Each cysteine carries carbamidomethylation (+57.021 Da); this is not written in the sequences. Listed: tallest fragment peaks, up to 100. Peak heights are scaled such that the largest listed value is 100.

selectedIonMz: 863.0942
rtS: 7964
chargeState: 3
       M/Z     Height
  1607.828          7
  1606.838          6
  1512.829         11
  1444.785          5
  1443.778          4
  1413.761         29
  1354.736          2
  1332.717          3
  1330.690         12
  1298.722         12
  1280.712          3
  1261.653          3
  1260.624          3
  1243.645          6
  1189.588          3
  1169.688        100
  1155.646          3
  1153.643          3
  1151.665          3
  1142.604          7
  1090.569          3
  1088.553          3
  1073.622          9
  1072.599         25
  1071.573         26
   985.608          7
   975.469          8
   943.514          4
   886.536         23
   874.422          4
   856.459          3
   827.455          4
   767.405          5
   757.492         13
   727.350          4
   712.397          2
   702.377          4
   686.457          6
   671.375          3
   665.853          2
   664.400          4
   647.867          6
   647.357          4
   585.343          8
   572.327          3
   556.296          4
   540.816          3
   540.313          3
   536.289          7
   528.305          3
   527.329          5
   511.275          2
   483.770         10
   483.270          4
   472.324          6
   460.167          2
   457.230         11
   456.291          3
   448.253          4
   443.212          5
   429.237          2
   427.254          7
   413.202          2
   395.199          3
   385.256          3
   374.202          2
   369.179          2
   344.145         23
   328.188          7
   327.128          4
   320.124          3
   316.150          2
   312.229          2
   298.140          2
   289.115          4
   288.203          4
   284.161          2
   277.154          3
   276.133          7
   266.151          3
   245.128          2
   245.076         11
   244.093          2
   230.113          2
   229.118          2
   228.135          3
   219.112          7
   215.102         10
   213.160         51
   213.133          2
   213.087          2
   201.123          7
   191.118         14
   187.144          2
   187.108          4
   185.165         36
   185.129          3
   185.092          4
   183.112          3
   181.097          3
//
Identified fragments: 288.20 y2 | 385.26 y3 | 456.29 y4 | 527.33 y5 | 664.40 y6 | 827.46 y7 | 1071.57 y9 | 536.29 y9²⁺ | 1142.60 y10 | 1243.65 y11 | 1330.69 y12 | 665.85 y12²⁺ | 1443.78 y13 | 1606.84 y14 | 219.11 b2 | 276.13 b3 | 647.36 y6-NH3 | 191.12 a2 | 1444.79 y13 iso1 | 1607.83 y14 iso1
Peptide call: AFGFDENTVYLSTAPFYHAAPLR (prob. 99%)
PTMs: none
Elemental formula: C122H171N29O34
Monoisotopic mass: 2586.2543 Da
Error: +2.5 ppm
From protein: Acyl-CoA ligase putative o-succinylbenzoate-CoA ligase (Rmet_5158, Q1LCV9)
Protein positions: 200-222
Protein's organism: Cupriavidus metallidurans
Probably co-isolated: VLVDEPSVEATIAILR, charge 2, m/z 862.99; its peaks: 213.16 b2 | 312.23 b3 | 427.25 b4 | 472.32 y4 | 556.30 b5 | 686.46 y6 | 757.49 y7 | 886.54 y8 | 985.61 y9 | 1169.69 y11 | 1298.72 y12 | 1413.76 y13 | 1512.83 y14

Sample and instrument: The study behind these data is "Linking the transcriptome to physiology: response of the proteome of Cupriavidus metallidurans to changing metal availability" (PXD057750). The origin of the sample is Cupriavidus metallidurans CH34. The sample: medium: Tris-buffered mineral salt medium with sodium gluconate. Digestion of the proteins employed trypsin. Fragment spectra were generated by HCD and measured on Orbitrap Exploris 480.